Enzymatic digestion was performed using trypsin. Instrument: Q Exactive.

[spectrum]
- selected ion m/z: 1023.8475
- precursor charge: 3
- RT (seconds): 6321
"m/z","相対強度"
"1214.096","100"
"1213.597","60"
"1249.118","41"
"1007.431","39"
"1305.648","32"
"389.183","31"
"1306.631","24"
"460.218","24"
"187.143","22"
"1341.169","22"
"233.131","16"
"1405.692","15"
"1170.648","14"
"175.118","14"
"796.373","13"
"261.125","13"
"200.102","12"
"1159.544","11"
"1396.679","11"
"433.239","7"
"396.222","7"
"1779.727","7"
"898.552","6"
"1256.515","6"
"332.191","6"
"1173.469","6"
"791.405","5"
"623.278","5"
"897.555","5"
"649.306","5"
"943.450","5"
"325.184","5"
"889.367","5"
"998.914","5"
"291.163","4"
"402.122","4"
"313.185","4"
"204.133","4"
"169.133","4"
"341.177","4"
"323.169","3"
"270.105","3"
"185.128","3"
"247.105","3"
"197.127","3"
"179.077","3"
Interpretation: M[+15.9949]LQAIAPSFNFSSSSISDGTDALRPATLR (confidence 90%)
Elemental formula: C132H213N37O45S | Error: -1.0 ppm | Bond coverage: 10 of 28 | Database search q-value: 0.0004 | Measured neutral mass: 3068.521 Da
Ions assigned: 175.12 = y_1, 897.56 = y_8, 1170.65 = y_11, 1213.60 = y_23^2+, 1249.12 = y_24^2+, 261.13 = b_2, 389.18 = b_3, 460.22 = b_4, 1305.65 = b_25^2+, 1341.17 = b_26^2+, 1396.68 = y_27-NH3^2+, 197.13 = b_2-CH4SO, 325.18 = b_3-CH4SO, 396.22 = b_4-CH4SO, 1306.63 = b_12-NH3, 233.13 = a_2, 185.13 = int AI, 200.10 = int QA, 313.19 = int LQA, 1214.10 = y_23^2+ 13C